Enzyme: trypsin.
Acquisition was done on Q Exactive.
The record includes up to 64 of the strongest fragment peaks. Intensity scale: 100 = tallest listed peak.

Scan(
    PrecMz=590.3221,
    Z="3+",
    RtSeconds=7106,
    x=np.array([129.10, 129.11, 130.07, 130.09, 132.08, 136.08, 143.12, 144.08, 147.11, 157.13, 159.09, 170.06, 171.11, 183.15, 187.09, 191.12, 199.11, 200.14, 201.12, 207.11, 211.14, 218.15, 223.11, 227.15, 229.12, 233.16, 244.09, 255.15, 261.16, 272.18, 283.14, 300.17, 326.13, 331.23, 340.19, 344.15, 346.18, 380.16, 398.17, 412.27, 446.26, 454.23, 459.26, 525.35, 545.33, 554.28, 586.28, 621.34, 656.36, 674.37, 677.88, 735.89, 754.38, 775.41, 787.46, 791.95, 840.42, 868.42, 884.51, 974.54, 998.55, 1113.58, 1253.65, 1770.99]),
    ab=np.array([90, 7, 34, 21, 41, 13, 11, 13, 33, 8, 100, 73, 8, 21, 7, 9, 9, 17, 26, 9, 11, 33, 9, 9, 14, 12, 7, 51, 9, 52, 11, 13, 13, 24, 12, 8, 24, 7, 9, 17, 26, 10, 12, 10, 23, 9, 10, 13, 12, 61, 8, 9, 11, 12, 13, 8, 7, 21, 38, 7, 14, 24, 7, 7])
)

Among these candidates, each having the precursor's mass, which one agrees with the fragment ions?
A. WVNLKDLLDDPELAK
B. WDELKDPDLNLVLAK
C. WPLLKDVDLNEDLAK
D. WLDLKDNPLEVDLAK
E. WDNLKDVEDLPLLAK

WLDLKDNPLEVDLAK, choice D. Matched ions (b and y): 4 for A, 4 for B, 5 for C, 13 for D and 4 for E.

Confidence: firm
Fragment matches: 147.11 y(1), 218.15 y(2), 331.23 y(3), 446.26 y(4), 545.33 y(5), 674.37 y(6), 787.46 y(7), 884.51 y(8), 998.55 y(9), 1113.58 y(10), 621.34 y(11)++, 677.88 y(12)++, 300.17 b(2), 129.10 y(1)-H2O, 130.09 y(1)-NH3, 201.12 y(2)-NH3, 656.36 y(6)-H2O, 754.38 b(6)-NH3, 868.42 b(7)-NH3, 272.18 a(2), 183.15 internal PL-CO, 211.14 internal PL, 229.12 internal LD, 326.13 internal EVD-H2O, 340.19 internal PLE, 344.15 internal EVD, 454.23 internal NPLE, 554.28 internal PLEVD, 159.09 imm W